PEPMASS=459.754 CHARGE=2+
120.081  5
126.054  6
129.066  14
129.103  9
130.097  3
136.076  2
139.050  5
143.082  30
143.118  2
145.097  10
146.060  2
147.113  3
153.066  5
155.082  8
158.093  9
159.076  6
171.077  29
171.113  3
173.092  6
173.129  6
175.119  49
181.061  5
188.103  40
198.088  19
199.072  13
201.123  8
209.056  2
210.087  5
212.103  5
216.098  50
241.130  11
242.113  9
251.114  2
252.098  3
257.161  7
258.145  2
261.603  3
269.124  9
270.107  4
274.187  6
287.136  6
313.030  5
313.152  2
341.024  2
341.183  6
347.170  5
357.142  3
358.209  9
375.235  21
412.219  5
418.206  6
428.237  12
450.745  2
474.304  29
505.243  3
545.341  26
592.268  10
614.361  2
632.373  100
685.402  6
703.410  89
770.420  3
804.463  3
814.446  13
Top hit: NTASAVTVR
Confidence in the match: high, 99%
Theoretical neutral mass: 917.4930 Da | Bond coverage: 8 of 8 | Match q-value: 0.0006 | Neutral mass: 917.493 Da | Order not shown by the fragments: none
Peaks accounted for:
143.118  internal-AV-28
145.097  internal-TA-28
155.082  internal-TA-18
158.093  y(1)-17
159.076  internal-AS
171.113  internal-AV
173.092  internal-TA
173.129  internal-VT-28
175.119  y(1)
188.103  a(2)
198.088  b(2)-18
199.072  b(2)-17
201.123  internal-VT
216.098  b(2)
257.161  y(2)-17
258.145  internal-SAV
269.124  b(3)-18
270.107  b(3)-17
274.187  y(2)
287.136  b(3)
357.142  b(4)-17
358.209  y(3)-17
375.235  y(3)
450.745  parent-18^2+
474.304  y(4)
545.341  y(5)
614.361  y(6)-18
632.373  y(6)
685.402  y(7)-18
703.410  y(7)
804.463  y(8)

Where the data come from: Sample origin: Arabidopsis thaliana. Conditions of this sample: material: seedlings; genotype: expressing LTi6b-GFP; treatment: control bait LTi6b-GFP; time: 10 days old; extract: GFP-Trap immunoprecipitation, on-bead trypsin digest. Cleavage enzyme: trypsin. The instrument was Q Exactive, and the fragmentation method was HCD.